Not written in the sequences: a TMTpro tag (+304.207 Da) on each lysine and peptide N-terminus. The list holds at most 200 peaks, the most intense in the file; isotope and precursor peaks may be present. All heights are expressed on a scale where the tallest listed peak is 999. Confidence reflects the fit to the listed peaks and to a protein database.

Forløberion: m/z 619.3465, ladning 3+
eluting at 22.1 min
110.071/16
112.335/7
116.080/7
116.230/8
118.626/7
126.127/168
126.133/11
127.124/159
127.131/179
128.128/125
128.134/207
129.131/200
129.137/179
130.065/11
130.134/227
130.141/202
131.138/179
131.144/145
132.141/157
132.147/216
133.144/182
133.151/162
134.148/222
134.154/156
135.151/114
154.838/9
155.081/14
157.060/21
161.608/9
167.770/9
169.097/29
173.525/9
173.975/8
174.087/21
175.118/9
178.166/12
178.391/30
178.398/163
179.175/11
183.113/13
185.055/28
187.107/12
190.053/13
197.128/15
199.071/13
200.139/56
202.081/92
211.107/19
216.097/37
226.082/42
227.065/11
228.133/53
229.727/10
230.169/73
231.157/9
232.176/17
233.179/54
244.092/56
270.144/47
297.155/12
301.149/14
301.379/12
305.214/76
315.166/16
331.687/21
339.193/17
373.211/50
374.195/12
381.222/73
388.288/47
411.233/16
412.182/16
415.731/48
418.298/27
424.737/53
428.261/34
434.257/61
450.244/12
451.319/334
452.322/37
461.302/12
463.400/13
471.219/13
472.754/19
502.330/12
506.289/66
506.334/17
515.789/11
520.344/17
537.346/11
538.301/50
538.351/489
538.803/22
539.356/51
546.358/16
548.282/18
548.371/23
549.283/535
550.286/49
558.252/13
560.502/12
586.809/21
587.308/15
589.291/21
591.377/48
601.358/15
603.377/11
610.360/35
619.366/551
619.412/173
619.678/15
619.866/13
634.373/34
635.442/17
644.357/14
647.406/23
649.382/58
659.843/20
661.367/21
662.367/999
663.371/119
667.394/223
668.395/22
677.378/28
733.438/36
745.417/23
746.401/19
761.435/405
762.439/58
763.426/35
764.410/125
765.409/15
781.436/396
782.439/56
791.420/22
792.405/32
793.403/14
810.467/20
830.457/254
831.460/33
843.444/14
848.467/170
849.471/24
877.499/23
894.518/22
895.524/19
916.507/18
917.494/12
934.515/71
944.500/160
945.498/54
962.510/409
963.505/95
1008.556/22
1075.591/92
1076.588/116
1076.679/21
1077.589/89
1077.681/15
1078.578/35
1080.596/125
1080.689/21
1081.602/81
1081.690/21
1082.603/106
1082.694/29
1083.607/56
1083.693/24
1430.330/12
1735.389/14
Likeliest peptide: EDIVSNINESK, 0.99
Molecular formula: C67[13C]14H136N16[15N]4O28
Theoretical neutral mass: 1855.0184 Da
Explained intensity: 75%
Bonds covered: 10 of 10
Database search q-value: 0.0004
Protein match: RNA polymerase II transcriptional coactivator SUB1 (SUB1, P54000)
Organism: Saccharomyces cerevisiae
Order not fixed by the main ion series: none
Ion assignments: 451.319 [y1], 538.351 [y2], 667.394 [y3], 781.436 [y4], 894.518 [y5], 1008.556 [y6], 434.257 [b1], 549.283 [b2], 662.367 [b3], 761.435 [b4], 848.467 [b5], 962.510 [b6], 1075.591 [b7], 520.344 [y2-18], 649.382 [y3-18], 763.426 [y4-18], 764.410 [y4-17], 877.499 [y5-17], 1078.578 [y7-17], 644.357 [b3-18], 830.457 [b5-18], 944.500 [b6-18], 634.373 [a3], 733.438 [a4], 934.515 [a6], 169.097 [internal VS-18], 174.087 [internal SN-28], 187.107 [internal VS], 200.139 [internal NI-28], 202.081 [internal SN], 216.097 [internal NE-28], 226.082 [internal NE-18], 228.133 [internal NI], 244.092 [internal NE], 297.155 [internal SNI-18], 301.149 [internal VSN], 315.166 [internal SNI], 471.219 [internal NINE], 305.214 [intact tag], 126.127 [reporter], 126.133 [reporter], 127.124 [reporter], 127.131 [reporter], 128.128 [reporter], 128.134 [reporter], 129.131 [reporter], 129.137 [reporter], 130.134 [reporter], 130.141 [reporter], 131.138 [reporter], 131.144 [reporter], 132.141 [reporter], 132.147 [reporter], 133.144 [reporter], 133.151 [reporter], 134.148 [reporter], 134.154 [reporter], 135.151 [reporter], 452.322 [y1 iso1], 539.356 [y2 iso1], 550.286 [b2 iso1], 663.371 [b3 iso1], 668.395 [y3 iso1], 762.439 [b4 iso1], 765.409 [y4-17 iso1], 782.439 [y4 iso1], 831.460 [b5-18 iso1], 849.471 [b5 iso1], 895.524 [y5 iso1], 945.498 [b6-18 iso1], 963.505 [b6 iso1], 1076.588 [b7 iso1], 1077.589 [b7 iso2]

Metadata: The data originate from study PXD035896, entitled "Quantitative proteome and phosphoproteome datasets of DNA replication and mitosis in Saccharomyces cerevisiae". Sample from Saccharomyces cerevisiae. The study profiles proteome and phosphoproteome changes during S-phase progression and mitotic arrest in budding yeast. Triplicate cultures were synchronized in G1 with alpha factor and released into fresh medium (harvested at 30 and 40 min, early and late S-phase) or into nocodazole (harvested at 90 min, mitotic arrest). Samples were multiplexed with TMT isobaric tags. The sample: strain: W303; material: cells; genotype: wild type; medium: YEPD (yeast extract, peptone, glucose); method: TMT isobaric labelling. Digestion: trypsin. For these spectra the fragmentation method was HCD.